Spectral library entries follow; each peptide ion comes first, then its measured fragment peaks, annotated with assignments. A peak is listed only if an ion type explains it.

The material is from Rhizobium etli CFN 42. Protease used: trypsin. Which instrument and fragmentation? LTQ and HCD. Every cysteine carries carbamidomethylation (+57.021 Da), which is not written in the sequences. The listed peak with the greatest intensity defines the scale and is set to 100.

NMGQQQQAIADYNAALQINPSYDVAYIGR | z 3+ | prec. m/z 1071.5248
1140.573; 100 y10
1254.616; 78 y11
1367.702; 35 y12
232.141; 21 y2
999.472; 18 b9
678.396; 16 y6
982.444; 15 b9-NH3
1495.759; 13 y13
508.291; 12 y4
886.382; 12 b8
242.151; 12 LQ internal
464.180; 12 ADYN internal
345.226; 12 y3
1185.534; 11 b11
579.327; 11 y5
1043.520; 11 y9
869.362; 10 b8-NH3
793.424; 9 y7
136.076; 9 immonium Y
570.790; 9 y10^2+
956.488; 9 y8
815.350; 7 b7
257.126; 7 QQ internal
246.092; 7 b2
1478.737; 7 y13-NH3
1609.851; 6 y14 iso1
1053.485; 6 b10-NH3
1237.594; 6 y11-NH3
1608.845; 6 y14
175.120; 6 y1
687.292; 6 b6
559.230; 6 b5
218.097; 5 a2
463.185; 5 PSYD internal
278.115; 5 YN internal
798.323; 5 b7-NH3
313.188; 5 QAI internal
186.088; 4 GQ internal
431.174; 4 b4
356.194; 4 QIN internal
670.267; 4 b6-NH3
349.151; 3 YNA internal
214.156; 3 LQ-CO internal
393.142; 3 DYN internal
251.103; 3 SY internal
1679.887; 3 y15
Reliability: near certain